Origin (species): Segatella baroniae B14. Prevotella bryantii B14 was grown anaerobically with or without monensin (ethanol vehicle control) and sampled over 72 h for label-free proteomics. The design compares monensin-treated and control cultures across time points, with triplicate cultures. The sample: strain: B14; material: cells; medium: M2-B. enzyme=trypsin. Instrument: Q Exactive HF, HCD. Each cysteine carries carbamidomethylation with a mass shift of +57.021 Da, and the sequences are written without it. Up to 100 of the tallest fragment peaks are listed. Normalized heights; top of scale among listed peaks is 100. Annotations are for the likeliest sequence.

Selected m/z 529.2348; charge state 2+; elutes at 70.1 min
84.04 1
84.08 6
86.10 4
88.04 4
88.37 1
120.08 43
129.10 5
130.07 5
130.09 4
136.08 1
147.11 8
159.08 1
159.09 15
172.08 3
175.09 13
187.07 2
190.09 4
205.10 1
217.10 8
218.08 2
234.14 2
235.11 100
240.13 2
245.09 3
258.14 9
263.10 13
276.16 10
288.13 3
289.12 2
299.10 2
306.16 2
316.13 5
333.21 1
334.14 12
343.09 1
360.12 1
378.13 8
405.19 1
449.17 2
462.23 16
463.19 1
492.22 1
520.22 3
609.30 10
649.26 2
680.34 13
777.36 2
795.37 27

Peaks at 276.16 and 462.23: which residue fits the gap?
Measured gap 186.07 versus residue mass 186.08: a match to tryptophan (W).

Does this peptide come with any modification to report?
Negative.

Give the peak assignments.
  147.11 y(1)
  276.16 y(2)
  462.23 y(3)
  609.30 y(4)
  680.34 y(5)
  795.37 y(6)
  263.10 b(2)
  378.13 b(3)
  449.17 b(4)
  129.10 y(1)-18
  130.09 y(1)-17
  258.14 y(2)-18
  777.36 y(6)-18
  245.09 b(2)-18
  360.12 b(3)-18
  88.04 a(1)
  235.11 a(2)
  159.08 internal DA-28
  187.07 internal DA
  288.13 internal WE-28
  316.13 internal WE
  334.14 internal FDA
  405.19 internal AFW
  520.22 internal DAFW
  84.04 Imm-E-18
  84.08 Imm-K-17
  120.08 Imm-F
  159.09 Imm-W

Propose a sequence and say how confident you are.
DFDAFWEK
Chance of being right: 0.99

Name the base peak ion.
mz=235.11; ion=a(2); description=the first 2 residues (DF), charge 1+, minus CO

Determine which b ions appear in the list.
b2, b3 and b4.

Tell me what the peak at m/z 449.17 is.
The identity of the m/z 449.17 peak is b(4): the first 4 residues (DFDA), charge 1+.

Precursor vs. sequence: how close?
theoretical_mz=529.2349; error=-0.2 ppm.